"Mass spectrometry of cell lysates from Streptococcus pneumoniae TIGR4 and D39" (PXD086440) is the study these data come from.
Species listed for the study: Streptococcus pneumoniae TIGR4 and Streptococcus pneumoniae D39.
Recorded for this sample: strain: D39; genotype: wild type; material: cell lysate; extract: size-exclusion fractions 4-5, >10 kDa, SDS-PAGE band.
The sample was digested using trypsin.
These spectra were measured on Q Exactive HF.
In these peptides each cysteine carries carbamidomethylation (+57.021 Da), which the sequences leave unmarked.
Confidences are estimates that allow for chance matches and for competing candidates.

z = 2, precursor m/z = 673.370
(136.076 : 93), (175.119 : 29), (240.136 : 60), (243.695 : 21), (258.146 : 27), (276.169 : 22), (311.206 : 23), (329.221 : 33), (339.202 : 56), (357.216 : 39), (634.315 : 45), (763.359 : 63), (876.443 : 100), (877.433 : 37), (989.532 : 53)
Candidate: LGSVILESAEATR (0.99)
Theoretical neutral mass: 1344.7249 Da
Explained intensity: 75%
From protein: Methylenetetrahydrofolate--tRNA-(uracil-5-)-methyltransferase TrmFO (trmFO, Q04KY2)
Neutral mass: 1344.725 Da
Peak identities: {"175.119": "y(1)", "276.169": "y(2)", "634.315": "y(6)", "763.359": "y(7)", "876.443": "y(8)", "989.532": "y(9)", "258.146": "b(3)", "357.216": "b(4)", "240.136": "b(3)-H2O", "339.202": "b(4)-H2O", "329.221": "a(4)"}